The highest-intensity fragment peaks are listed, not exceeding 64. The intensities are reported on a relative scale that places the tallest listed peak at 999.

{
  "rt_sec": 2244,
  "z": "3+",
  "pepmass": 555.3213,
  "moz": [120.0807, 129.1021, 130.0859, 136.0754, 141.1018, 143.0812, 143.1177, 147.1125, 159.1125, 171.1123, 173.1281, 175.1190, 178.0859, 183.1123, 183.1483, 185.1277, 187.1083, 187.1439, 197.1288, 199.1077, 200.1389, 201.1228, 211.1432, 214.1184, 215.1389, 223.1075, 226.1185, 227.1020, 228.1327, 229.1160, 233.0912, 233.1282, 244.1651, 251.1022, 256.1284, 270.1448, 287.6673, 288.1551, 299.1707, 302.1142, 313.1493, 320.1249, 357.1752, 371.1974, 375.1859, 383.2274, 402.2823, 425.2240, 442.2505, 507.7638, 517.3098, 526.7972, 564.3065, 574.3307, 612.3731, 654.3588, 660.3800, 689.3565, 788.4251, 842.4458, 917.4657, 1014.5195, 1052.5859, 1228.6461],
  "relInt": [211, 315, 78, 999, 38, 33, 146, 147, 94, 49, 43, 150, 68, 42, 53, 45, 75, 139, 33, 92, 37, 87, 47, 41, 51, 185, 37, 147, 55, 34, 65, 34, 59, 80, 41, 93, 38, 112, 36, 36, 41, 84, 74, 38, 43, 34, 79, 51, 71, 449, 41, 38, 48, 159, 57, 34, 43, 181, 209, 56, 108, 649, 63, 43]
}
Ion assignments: 574.3307 is b11 2+; 175.1190 is y1; 1052.5859 is y10; 612.3731 is b6; 842.4458 is y8; 183.1123 is b2-NH3; 517.3098 is y5; 371.1974 is y7 2+; 526.7972 is y10 2+; 200.1389 is b2; 654.3588 is y6
Best candidate: KADLAIPITSHASLAR (confidence 90%)
Mods: none; Error: +0.2 ppm; Share of listed intensity explained: 10%; Backbone bonds with an ion: 7 of 15; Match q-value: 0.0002; Precursor neutral mass: 1662.942 Da; Order taken from the database: K1-A2, D3-I6, P7-I8, A12-A15

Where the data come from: Sample origin: Arabidopsis thaliana. Proteolysis was carried out with trypsin. Note that the data were acquired on Orbitrap Exploris 480 with HCD fragmentation.